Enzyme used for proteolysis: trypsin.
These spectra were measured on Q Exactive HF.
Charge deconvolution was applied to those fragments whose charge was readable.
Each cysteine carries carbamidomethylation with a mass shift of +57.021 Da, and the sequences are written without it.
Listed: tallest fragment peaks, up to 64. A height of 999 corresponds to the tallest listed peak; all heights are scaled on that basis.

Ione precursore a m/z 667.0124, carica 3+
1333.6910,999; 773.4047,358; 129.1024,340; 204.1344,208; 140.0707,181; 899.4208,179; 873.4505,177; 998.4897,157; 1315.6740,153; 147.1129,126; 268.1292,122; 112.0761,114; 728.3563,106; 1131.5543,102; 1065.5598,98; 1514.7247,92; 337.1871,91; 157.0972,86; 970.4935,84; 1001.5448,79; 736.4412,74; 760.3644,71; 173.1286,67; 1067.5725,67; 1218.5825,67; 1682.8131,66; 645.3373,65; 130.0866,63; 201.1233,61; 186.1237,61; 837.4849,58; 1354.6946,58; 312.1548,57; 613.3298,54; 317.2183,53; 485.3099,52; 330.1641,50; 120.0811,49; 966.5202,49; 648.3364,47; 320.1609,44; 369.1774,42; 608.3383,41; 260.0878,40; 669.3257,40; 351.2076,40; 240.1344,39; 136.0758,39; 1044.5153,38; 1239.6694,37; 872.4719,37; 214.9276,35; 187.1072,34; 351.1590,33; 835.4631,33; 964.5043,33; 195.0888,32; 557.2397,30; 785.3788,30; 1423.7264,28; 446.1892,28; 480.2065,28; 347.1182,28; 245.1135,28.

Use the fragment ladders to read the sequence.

Precursor m/z = 667.0124, charge = 3+, neutral mass = 1998.015 Da.

y ladder as read from the C-terminus, with water plus a proton (19.018) as the base:
y1 147.1129: +128.0951 = K
y2 204.1344: +57.0215 = G
y3 317.2183: +113.0839 = L/I
y5 485.3099: +168.0916 = a gap (could be A + P, in either order)
y6 645.3373: +160.0274 = C(+57.02)
y7 760.3644: +115.0271 = D
y8 873.4505: +113.0861 = L/I
y9 1001.5448: +128.0943 = K
From the last y ion to the whole peptide (MH+): 997.48 = a stretch that the mass alone does not identify

b series, reading in from the N-terminus, initial value a proton (1.007):
b ion 613.3298: +612.3225 = a stretch that the mass alone does not identify
b ion 728.3563: +115.0265 = a gap consistent with D
b ion 785.3788: +57.0225 = G
b ion 899.4208: +114.0420 = N
b ion 998.4897: +99.0689 = V
b ion 1239.6694: +241.1797 = a gap (could be K + L/I, in either order)
b ion 1354.6946: +115.0252 = D
b ion 1514.7247: +160.0301 = C(+57.02)
b ion 1682.8131: +168.0884 = a gap (could be A + P, in either order)
Last b ion to MH+ minus water: 298.20 = a stretch that the mass alone does not identify

From these steps alone: <612.3225><115.0265>GNVKLDC<168.0884>LGK. Mass does not tell L from I, so L stands for either.

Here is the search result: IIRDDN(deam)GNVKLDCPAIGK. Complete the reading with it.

Gap 612.3225 -> IIRDD (612.323)
Gap 115.0265 -> N(deam) (115.027)
Gap 168.0884 -> PA (168.090)
Whole peptide: calculated 1998.020 Da, measured 1998.015.

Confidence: 99%
Assigned peaks: 129.1024 y1-H2O, 204.1344 y2, 899.4208 b8, 873.4505 y8, 998.4897 b9, 147.1129 y1, 728.3563 b6, 1514.7247 b13, 970.4935 a9, 1001.5448 y9, 760.3644 y7, 1682.8131 b15, 645.3373 y6, 130.0866 y1-NH3, 186.1237 y2-H2O, 1354.6946 b12, 613.3298 b5, 317.2183 y3, 485.3099 y5, 1239.6694 b11, 187.1072 y2-NH3, 785.3788 b7